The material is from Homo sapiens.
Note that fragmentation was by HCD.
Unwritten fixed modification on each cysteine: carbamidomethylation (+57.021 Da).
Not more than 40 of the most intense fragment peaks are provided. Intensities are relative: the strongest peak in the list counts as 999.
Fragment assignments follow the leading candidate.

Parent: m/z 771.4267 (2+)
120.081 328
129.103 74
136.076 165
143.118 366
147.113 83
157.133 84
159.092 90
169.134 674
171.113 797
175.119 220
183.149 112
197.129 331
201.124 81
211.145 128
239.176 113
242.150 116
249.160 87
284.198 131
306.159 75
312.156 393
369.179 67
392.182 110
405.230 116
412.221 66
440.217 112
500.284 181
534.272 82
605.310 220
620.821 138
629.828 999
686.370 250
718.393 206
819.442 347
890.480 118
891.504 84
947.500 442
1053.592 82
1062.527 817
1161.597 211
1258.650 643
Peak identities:
- y1 +R, 175.119
- y2 +M, 306.159
- y3 +V, 405.230
- y4 +E, 534.272
- y5 +A, 605.310
- y6 +L, 718.393
- y7 +T, 819.442
- y8 +A, 890.480
- y9 +G, 947.500
- y10 +D, 1062.527
- y11 +V, 1161.597
- y12 +P, 1258.650
- y12^2, 629.828
- y13^2 +L, 686.370
- b2 +AV, 171.113
- b3 +L, 284.198
- y12-H2O^2, 620.821
- a2, 143.118
- PV-CO internal, 169.134
- LP-CO internal, 183.149
- PV internal, 197.129
- LP internal, 211.145
- PVD internal, 312.156
- PVDG internal, 369.179
- PVDGA internal, 440.217
Likeliest peptide: AVLPVDGATLAEVMR
Probability correct: 0.99
Chemical formula: C67H116N18O21S | Mass error: +6.8 ppm | From protein: Clustered mitochondria protein homolog (CLUH, O75153) | Protein positions: 766-780 | Protein's organism: Homo sapiens | Observed mass: 1540.839 Da | Order not fixed by the main ion series: A1-V2